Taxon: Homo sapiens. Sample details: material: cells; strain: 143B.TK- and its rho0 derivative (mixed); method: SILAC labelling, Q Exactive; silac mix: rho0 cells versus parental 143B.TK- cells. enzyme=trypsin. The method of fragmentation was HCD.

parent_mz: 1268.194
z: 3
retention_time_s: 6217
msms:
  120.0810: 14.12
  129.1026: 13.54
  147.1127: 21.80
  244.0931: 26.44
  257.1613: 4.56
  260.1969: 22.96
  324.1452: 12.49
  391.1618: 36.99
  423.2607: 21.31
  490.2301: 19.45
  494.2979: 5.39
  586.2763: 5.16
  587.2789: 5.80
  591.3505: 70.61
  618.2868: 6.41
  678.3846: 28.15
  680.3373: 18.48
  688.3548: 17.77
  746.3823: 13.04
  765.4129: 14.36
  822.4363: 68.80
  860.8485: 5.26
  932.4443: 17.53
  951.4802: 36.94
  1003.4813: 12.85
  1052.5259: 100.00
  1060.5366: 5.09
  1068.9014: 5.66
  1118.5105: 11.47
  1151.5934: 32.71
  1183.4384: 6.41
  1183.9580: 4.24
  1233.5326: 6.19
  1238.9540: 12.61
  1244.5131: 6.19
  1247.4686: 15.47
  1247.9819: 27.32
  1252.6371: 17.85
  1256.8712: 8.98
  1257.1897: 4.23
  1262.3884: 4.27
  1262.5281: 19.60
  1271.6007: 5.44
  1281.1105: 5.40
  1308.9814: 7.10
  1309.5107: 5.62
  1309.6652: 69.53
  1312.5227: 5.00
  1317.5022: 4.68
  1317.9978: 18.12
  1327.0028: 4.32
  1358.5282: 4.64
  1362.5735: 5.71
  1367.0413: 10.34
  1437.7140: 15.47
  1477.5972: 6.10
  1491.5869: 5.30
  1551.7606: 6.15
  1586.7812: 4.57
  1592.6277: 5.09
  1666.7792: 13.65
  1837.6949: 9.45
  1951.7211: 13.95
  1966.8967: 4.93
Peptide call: NEFVQKGEADDEDDDEDGQDNQGTVTEGSSPAYLK (0.90)
Molecular formula: C155H232N42O70
Calculated mass: 3801.5885 Da
Explained intensity: 83%
Cleavages seen: 30 of 34
From protein: Protein polybromo-1 (PBRM1, Q86U86)
Protein's organism: Homo sapiens
Observed mass: 3801.560 Da
Order taken from the database: N1-E2, G7-E8, D15-E16, G18-Q19
Peaks accounted for: imm(F) at 120.0810 | y1-H2O at 129.1026 | y1 at 147.1127 | b2 at 244.0931 | int QK at 257.1613 | y2 at 260.1969 | b3 at 391.1618 | y3 at 423.2607 | b4 at 490.2301 | y4 at 494.2979 | y5 at 591.3505 | b5 at 618.2868 | y6 at 678.3846 | b6 at 746.3823 | y7 at 765.4129 | y8 at 822.4363 | b8 at 932.4443 | y9 at 951.4802 | b9 at 1003.4813 | y10 at 1052.5259 | b19++ at 1068.9014 | b10 at 1118.5105 | y11 at 1151.5934 | b21++ at 1183.4384 | b11 at 1233.5326 | b22-NH3++ at 1238.9540 | b22++ at 1247.4686 | y12 at 1252.6371 | prec-NH3+++ at 1262.5281 | y13 at 1309.6652 | b24-H2O++ at 1317.5022 | b24-NH3++ at 1317.9978 | b12 at 1362.5735 | b25-H2O++ at 1367.0413 | y14 at 1437.7140 | b13 at 1477.5972 | y28-H2O++ at 1491.5869 | y15 at 1551.7606 | b14 at 1592.6277 | y16 at 1666.7792 | b17 at 1951.7211 | y19 at 1966.8967